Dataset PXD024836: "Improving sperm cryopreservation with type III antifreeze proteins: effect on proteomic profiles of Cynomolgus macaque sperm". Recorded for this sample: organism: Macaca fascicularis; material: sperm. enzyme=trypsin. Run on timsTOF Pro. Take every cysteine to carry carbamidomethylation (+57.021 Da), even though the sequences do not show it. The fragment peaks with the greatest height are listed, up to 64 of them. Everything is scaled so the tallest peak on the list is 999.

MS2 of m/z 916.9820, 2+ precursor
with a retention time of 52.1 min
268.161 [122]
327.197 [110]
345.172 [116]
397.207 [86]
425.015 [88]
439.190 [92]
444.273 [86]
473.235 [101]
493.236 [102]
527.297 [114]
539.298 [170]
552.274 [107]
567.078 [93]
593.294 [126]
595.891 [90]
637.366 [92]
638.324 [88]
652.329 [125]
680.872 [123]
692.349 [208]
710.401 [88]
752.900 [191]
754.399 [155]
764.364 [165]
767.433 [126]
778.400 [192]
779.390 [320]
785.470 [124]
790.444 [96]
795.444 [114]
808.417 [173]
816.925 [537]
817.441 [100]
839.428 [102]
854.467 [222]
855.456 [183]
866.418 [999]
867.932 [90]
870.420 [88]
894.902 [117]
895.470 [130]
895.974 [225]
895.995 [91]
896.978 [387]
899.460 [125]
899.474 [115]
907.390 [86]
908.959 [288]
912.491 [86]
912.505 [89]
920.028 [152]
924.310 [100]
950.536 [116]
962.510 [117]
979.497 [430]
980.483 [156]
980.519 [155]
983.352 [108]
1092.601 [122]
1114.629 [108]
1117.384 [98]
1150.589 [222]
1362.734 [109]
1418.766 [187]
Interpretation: SIQSGPLK(+43.01)ISSVSEVMK (0.40) / none of these (0.60)
Neutral mass: 1831.949 Da
Interpreted peaks:
268.161 [122] [internal-GPL]
327.197 [110] [none]
345.172 [116] [none]
397.207 [86] [none]
425.015 [88] [none]
439.190 [92] [none]
444.273 [86] [none]
473.235 [101] [b5]
493.236 [102] [none]
527.297 [114] [none]
539.298 [170] [none]
552.274 [107] [b6-H2O]
567.078 [93] [none]
593.294 [126] [y5]
595.891 [90] [none]
637.366 [92] [none]
638.324 [88] [none]
652.329 [125] [none]
680.872 [123] [y12^2+]
692.349 [208] [y6]
710.401 [88] [none]
752.900 [191] [y14^2+]
754.399 [155] [none]
764.364 [165] [none]
767.433 [126] [none]
778.400 [192] [b15^2+]
779.390 [320] [y7]
785.470 [124] [none]
790.444 [96] [none]
795.444 [114] [none]
808.417 [173] [y15-NH3^2+]
816.925 [537] [y15^2+]
817.441 [100] [none]
839.428 [102] [none]
854.467 [222] [b8]
855.456 [183] [none]
866.418 [999] [y8]
867.932 [90] [none]
870.420 [88] [none]
894.902 [117] [none]
895.470 [130] [none]
895.974 [225] [none]
895.995 [91] [none]
896.978 [387] [none]
899.460 [125] [none]
899.474 [115] [none]
907.390 [86] [none]
908.959 [288] [none]
912.491 [86] [none]
912.505 [89] [none]
920.028 [152] [none]
924.310 [100] [none]
950.536 [116] [b9-NH3]
962.510 [117] [none]
979.497 [430] [y9]
980.483 [156] [none]
980.519 [155] [none]
983.352 [108] [none]
1092.601 [122] [none]
1114.629 [108] [none]
1117.384 [98] [none]
1150.589 [222] [y10]
1362.734 [109] [none]
1418.766 [187] [none]